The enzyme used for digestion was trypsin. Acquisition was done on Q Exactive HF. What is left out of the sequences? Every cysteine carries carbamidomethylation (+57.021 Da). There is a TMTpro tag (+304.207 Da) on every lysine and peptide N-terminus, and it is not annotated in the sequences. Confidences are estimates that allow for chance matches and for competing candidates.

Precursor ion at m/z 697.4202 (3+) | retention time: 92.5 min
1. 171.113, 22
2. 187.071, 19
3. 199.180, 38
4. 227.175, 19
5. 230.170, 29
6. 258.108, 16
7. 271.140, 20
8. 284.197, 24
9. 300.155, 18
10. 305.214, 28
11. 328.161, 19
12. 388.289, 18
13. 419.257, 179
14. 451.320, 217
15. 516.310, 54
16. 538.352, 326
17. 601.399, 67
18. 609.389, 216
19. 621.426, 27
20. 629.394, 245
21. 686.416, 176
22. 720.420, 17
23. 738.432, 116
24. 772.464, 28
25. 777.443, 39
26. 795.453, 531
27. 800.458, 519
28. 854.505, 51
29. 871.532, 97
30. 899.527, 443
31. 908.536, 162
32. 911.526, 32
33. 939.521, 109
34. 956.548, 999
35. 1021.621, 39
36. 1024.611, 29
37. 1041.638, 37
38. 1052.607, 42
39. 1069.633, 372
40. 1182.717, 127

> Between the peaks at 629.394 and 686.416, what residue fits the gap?
Taking the difference yields 57.022, in agreement with glycine (G), residue mass 57.021.

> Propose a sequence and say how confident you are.
NPLGNVGLLIGEASK
Assignment confidence: 99%

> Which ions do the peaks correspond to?
171.113: internal LG
187.071: internal GE
199.180: internal LL-28
227.175: internal LL
258.108: internal GEA
271.140: internal GNV
284.197: internal GLL
300.155: internal IGE
305.214: cleaved tag
328.161: internal GNVG
419.257: b1
451.320: y1
516.310: b2
538.352: y2
601.399: a3
609.389: y3
629.394: b3
686.416: b4
720.420: y4-18
738.432: y4
772.464: a5
777.443: y5-18
795.453: y5
800.458: b5
871.532: a6
899.527: b6
908.536: y6
939.521: b7-17
956.548: b7
1021.621: y7
1041.638: a8
1052.607: b8-17
1069.633: b8
1182.717: b9

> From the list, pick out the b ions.
b1, b2, b3, b4, b5, b6, b7, b8 and b9.